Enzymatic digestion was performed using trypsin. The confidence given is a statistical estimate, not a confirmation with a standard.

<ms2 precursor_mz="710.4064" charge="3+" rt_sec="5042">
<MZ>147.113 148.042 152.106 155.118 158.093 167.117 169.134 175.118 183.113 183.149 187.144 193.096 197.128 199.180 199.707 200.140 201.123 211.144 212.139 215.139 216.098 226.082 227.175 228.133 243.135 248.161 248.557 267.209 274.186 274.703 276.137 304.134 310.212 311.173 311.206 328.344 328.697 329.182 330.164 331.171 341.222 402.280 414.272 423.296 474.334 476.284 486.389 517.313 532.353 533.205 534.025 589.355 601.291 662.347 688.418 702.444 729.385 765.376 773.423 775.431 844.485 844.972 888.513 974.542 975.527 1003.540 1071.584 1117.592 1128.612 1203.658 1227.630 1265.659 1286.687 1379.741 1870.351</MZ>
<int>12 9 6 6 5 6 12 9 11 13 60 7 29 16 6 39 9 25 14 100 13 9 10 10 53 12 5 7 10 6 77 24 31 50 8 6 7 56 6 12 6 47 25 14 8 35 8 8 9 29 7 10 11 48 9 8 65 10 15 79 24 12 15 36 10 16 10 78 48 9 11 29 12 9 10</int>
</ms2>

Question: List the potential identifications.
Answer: LTNIPLVLHGASAIPDDVRK
Match probability: 99%
Alternatives: -

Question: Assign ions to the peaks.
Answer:
- 215.14: b2
- 729.39: y6
- 187.14: a2
- 329.18: b3
- 311.17: b3-H2O
- 1128.61: y11
- 402.28: y3
- 310.21: internal PLV
- 1265.66: y12
- 197.13: b2-H2O
- 844.49: y16++
- 423.30: internal IPLV
- 216.10: internal GAS
- 147.11: y1
- 1071.58: y10
- 517.31: y4

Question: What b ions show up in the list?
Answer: b2 and b3.

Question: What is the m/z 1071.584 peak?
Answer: Assignment for m/z 1071.584: y10, i.e. the last 10 residues (ASAIPDDVRK), charge 1+.